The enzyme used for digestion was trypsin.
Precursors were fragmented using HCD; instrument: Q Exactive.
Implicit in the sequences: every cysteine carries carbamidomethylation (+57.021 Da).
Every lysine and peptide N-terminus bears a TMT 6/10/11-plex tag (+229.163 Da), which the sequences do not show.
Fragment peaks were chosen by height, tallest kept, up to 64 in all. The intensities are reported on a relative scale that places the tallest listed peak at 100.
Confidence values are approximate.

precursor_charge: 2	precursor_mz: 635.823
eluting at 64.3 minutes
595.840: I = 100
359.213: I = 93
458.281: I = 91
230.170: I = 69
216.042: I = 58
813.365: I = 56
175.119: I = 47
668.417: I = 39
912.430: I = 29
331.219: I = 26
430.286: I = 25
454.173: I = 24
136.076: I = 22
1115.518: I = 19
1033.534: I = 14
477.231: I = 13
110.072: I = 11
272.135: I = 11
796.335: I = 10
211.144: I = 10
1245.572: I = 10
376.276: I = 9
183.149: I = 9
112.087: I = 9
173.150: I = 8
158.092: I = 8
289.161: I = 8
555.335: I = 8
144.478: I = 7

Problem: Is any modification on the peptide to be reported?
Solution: Yes, report phosphorylation on Y5.

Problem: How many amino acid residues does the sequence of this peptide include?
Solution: The peptide is 8 residues long.

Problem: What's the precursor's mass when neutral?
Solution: 1269.631 Da, where the mass equals 2 times (m/z − 1.00728).

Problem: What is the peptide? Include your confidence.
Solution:
1) EVPIY[Phospho]ANR: 0.99

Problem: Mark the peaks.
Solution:
359.213 b1
458.281 b2
230.170 cleaved tag
216.042 immonium Y(ph)
813.365 y6
175.119 y1
668.417 b4
912.430 y7
331.219 a1
430.286 a2
454.173 int. PIY[Phospho]
136.076 immonium Y
272.135 y2-NH3
796.335 y6-NH3
211.144 int. PI
183.149 int. PI-CO
112.087 immonium R-NH3
158.092 y1-NH3
289.161 y2
555.335 b3